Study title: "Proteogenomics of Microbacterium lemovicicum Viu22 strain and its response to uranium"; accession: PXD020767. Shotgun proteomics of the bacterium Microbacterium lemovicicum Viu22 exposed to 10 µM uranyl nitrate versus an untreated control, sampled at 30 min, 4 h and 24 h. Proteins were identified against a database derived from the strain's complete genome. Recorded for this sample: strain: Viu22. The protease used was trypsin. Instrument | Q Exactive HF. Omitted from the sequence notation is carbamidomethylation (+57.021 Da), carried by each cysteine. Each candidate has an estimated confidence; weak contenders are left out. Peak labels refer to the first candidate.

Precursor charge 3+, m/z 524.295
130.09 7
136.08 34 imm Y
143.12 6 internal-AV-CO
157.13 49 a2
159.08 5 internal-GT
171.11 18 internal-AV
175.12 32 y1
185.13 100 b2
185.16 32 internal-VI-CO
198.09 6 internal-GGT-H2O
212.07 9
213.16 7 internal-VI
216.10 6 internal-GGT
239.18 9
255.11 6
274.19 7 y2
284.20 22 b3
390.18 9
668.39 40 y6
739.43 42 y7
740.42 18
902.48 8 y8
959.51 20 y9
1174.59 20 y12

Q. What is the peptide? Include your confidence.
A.
1. IAVIGGTGYAGSHIVR (0.99)

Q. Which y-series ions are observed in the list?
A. y1, y2, y6, y7, y8, y9 and y12.

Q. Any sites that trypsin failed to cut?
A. Missed cleavages: none.